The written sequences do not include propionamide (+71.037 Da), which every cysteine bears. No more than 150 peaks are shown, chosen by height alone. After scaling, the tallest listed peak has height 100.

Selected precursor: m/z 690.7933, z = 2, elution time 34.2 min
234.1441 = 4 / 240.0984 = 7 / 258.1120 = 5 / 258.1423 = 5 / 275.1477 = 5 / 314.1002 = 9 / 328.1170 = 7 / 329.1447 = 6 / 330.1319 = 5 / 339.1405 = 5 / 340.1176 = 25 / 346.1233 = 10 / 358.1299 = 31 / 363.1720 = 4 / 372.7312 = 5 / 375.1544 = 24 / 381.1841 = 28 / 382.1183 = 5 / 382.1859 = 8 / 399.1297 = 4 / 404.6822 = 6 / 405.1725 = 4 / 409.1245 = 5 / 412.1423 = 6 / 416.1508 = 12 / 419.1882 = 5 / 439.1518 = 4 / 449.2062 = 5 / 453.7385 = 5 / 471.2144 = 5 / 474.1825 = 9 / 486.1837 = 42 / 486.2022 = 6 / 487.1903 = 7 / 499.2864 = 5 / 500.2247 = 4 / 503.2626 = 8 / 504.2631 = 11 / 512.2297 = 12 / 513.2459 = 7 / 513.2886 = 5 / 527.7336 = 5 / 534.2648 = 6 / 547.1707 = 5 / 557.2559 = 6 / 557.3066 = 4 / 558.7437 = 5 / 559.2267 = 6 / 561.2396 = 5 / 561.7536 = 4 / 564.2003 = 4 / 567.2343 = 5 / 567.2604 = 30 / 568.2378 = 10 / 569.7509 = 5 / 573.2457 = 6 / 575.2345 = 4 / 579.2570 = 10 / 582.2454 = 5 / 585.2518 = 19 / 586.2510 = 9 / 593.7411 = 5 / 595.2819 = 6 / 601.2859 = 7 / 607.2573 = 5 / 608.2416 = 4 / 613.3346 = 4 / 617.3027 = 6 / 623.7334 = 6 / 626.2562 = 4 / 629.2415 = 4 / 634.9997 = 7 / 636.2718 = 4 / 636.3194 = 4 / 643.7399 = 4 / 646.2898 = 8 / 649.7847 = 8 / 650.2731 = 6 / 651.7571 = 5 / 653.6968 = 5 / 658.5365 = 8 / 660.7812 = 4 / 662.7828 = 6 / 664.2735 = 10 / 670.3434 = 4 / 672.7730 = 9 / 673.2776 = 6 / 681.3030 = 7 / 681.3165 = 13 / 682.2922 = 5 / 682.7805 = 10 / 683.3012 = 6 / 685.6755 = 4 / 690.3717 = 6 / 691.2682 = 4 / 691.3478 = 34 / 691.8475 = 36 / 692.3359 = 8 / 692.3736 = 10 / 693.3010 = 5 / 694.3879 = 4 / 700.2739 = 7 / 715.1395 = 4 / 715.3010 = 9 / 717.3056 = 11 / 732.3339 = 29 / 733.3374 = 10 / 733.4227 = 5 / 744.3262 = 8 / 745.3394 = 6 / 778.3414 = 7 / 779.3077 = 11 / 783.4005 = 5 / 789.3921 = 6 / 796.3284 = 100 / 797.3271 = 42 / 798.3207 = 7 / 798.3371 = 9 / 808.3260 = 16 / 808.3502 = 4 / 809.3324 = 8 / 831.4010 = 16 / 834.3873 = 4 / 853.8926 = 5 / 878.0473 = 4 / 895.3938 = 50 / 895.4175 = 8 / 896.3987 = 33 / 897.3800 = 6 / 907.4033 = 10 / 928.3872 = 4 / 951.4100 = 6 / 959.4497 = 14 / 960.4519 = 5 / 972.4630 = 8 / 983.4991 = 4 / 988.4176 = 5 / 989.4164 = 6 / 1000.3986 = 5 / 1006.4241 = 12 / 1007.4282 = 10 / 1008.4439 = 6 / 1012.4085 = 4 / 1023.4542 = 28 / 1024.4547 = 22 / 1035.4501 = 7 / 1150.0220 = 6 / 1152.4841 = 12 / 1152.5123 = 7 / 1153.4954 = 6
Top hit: DTEQVDNWMS(+27.99)K
Probability: 35%
Measured neutral mass: 1379.572 Da
What each peak is: y4 at 579.2570, y5 at 693.3010, y6 at 808.3260, y7 at 907.4033, y8 at 1035.4501, b3 at 346.1233, b4 at 474.1825, b5 at 573.2457, y4-H2O at 561.2396, b3-H2O at 328.1170, y6 13C at 809.3324

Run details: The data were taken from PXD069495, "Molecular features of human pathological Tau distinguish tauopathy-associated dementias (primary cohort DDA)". The sample originates from Homo sapiens. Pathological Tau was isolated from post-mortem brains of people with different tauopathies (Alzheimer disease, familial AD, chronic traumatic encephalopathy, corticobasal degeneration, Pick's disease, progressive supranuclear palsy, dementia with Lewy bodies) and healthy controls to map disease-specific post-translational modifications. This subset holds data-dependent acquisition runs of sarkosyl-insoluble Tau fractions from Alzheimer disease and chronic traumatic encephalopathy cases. Conditions of this sample: material: cerebral cortex; clinical group: Alzheimer disease; extract: sarkosyl-insoluble fraction. The sample was digested using trypsin. MS used: timsTOF Pro.